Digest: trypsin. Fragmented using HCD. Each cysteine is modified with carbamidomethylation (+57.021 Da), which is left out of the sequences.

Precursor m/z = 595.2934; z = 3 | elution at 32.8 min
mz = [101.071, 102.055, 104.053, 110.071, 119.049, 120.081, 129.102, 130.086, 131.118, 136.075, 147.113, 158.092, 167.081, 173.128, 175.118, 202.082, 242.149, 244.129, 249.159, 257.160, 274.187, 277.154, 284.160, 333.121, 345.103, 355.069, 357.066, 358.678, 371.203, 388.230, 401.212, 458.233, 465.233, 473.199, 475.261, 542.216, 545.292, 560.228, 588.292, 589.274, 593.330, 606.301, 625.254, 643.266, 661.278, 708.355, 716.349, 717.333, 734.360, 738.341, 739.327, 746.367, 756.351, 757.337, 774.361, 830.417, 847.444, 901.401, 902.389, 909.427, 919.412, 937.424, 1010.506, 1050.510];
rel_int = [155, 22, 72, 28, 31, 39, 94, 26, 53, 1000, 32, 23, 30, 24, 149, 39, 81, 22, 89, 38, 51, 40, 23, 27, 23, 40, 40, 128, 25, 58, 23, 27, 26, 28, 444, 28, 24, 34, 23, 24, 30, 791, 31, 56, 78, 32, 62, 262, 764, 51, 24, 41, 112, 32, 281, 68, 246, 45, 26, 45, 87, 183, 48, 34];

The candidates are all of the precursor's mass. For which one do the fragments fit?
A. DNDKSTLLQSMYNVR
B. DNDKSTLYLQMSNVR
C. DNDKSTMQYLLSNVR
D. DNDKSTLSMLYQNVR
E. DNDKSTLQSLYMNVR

Answer B: DNDKSTLYLQMSNVR. The b and y ion matches total 9 for A, 15 for B, 9 for C, 9 for D and 9 for E.

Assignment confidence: 99%
Explained peaks:
immonium Q	101.071
immonium M	104.053
immonium Y	136.075
y(1)-17	158.092
y(1)	175.118
a(2)	202.082
internal LQ	242.149
internal DK	244.129
internal LY-28	249.159
y(2)-17	257.160
y(2)	274.187
internal LY	277.154
internal MSN	333.121
b(3)	345.103
y(6)-18^2+	358.678
y(3)-17	371.203
y(3)	388.230
y(4)-17	458.233
internal STLY	465.233
b(4)	473.199
y(4)	475.261
b(5)-18	542.216
b(5)	560.228
y(5)-18	588.292
y(5)-17	589.274
y(5)	606.301
b(6)-18	643.266
b(6)	661.278
y(6)-18	716.349
y(6)-17	717.333
y(6)	734.360
a(7)	746.367
b(7)-18	756.351
b(7)-17	757.337
b(7)	774.361
y(7)-17	830.417
y(7)	847.444
a(8)	909.427
b(8)-18	919.412
b(8)	937.424
y(8)	1010.506
b(9)	1050.510